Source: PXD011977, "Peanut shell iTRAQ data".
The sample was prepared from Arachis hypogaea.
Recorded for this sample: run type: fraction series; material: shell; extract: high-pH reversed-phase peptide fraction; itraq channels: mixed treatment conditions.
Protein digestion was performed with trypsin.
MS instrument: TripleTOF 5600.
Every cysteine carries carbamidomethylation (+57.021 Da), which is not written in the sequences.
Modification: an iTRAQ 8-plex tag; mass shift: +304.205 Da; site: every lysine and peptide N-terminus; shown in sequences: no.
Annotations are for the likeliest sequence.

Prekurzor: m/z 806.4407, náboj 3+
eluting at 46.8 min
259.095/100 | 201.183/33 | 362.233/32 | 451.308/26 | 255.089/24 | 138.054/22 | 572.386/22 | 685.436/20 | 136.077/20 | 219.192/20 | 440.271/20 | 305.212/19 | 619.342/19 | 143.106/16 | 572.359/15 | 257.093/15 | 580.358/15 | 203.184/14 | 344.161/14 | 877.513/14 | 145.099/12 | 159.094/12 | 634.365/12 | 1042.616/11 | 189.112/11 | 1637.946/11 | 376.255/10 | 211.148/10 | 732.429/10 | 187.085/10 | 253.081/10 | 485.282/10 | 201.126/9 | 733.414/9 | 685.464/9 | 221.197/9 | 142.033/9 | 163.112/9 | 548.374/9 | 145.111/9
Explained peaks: 305.212 [tag ion], 376.255 [b1], 580.358 [y2], 619.342 [b3], 732.429 [b4]
Peptide call: ANEISVSAEEEFNIEK
How sure: very likely
Mods: only the fixed ones
Share of listed intensity explained: 11%
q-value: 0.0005
Measured neutral mass: 2416.300 Da
Order taken from the database: N2-E3, S5-I14, E15-K16